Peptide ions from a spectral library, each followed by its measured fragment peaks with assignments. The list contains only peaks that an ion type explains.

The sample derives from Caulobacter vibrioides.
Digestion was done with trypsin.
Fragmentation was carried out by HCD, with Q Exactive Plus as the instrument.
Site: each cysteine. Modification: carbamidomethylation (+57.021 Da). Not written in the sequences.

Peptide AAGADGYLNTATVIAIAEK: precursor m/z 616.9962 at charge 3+
• mz 129.066 abund 224 <int(AG)>
• mz 129.102 abund 188 <y1-H2O>
• mz 130.087 abund 103 <y1-NH3>
• mz 136.076 abund 831 <Y immonium>
• mz 143.082 abund 822 <b2>
• mz 147.113 abund 232 <y1>
• mz 155.082 abund 149 <int(TA-H2O)>
• mz 173.092 abund 103 <int(TA)>
• mz 173.128 abund 372 <int(TV-CO)>
• mz 185.129 abund 235 <int(IA)>
• mz 193.097 abund 115 <int(GY-CO)>
• mz 198.087 abund 132 <int(NT-H2O)>
• mz 200.103 abund 655 <b3>
• mz 201.123 abund 230 <int(TV)>
• mz 216.097 abund 139 <int(NT)>
• mz 221.093 abund 104 <int(GY)>
• mz 228.134 abund 121 <int(LN)>
• mz 243.146 abund 202 <a4>
• mz 244.093 abund 130 <int(GAD)>
• mz 258.144 abund 191 <y2-H2O>
• mz 271.140 abund 198 <b4>
• mz 276.155 abund 237 <y2>
• mz 284.197 abund 122 <int(VIA)>
• mz 314.208 abund 108 <int(TVI)>
• mz 315.130 abund 154 <int(AGAD)>
• mz 336.119 abund 242 <int(DGY)>
• mz 347.192 abund 613 <y3>
• mz 385.207 abund 94 <int(AIAE)>
• mz 386.166 abund 134 <b5>
• mz 460.277 abund 464 <y4>
• mz 531.315 abund 765 <y5>
• mz 588.242 abund 161 <b7-H2O>
• mz 606.249 abund 234 <b7>
• mz 644.398 abund 999 <y6>
• mz 719.335 abund 163 <b8>
• mz 743.464 abund 316 <y7>
• mz 816.354 abund 101 <b9-NH3>
• mz 833.376 abund 107 <b9>
• mz 844.514 abund 940 <y8>
• mz 897.545 abund 93 <y9-H2O>
• mz 915.557 abund 200 <y9>
• mz 916.414 abund 130 <b10-H2O>
• mz 998.590 abund 92 <y10-H2O>
• mz 1088.507 abund 97 <b12-H2O>
• mz 1112.629 abund 195 <y11-H2O>
• mz 1113.635 abund 201 <y11-H2O M+1>
• mz 1130.642 abund 107 <y11>
• mz 1225.720 abund 103 <y12-H2O>
• mz 1226.702 abund 178 <y12-NH3>
Posterior probability: 99%

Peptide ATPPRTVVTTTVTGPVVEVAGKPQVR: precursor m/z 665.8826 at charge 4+
• mz 197.129 abund 97 <int(PV)>
• mz 201.123 abund 135 <int(TV)>
• mz 254.150 abund 111 <int(GPV)>
• mz 355.197 abund 117 <int(VTGP)>
• mz 425.238 abund 81 <int(PVVE)>
• mz 426.922 abund 103 <y12³⁺>
• mz 427.764 abund 72 <y8²⁺>
• mz 492.285 abund 81 <y9²⁺>
• mz 499.298 abund 577 <y4>
• mz 541.820 abund 183 <y10²⁺>
• mz 551.330 abund 78 <int(PPRTV)>
• mz 554.311 abund 111 <b11-H2O²⁺>
• mz 627.396 abund 92 <y5>
• mz 639.880 abund 488 <y12²⁺>
• mz 650.398 abund 183 <int(PPRTVV)>
• mz 668.390 abund 609 <y13²⁺>
• mz 684.415 abund 584 <y6>
• mz 718.914 abund 999 <y14²⁺>
• mz 723.413 abund 85 <b7>
• mz 755.451 abund 675 <y7>
• mz 768.447 abund 229 <y15²⁺>
• mz 818.972 abund 150 <y16²⁺>
• mz 822.480 abund 195 <b8>
• mz 830.146 abund 167 <y24³⁺>
• mz 854.512 abund 475 <y8>
• mz 869.495 abund 74 <y17²⁺>
• mz 905.521 abund 69 <b9-H2O>
• mz 923.532 abund 118 <b9>
• mz 983.563 abund 649 <y9>
• mz 1024.582 abund 83 <b10>
• mz 1082.630 abund 370 <y10>
• mz 1107.611 abund 167 <b11-H2O>
• mz 1125.630 abund 95 <b11>
• mz 1278.754 abund 102 <y12>
• mz 1335.773 abund 74 <y13>
• mz 1436.823 abund 86 <y14>
Posterior probability: 99%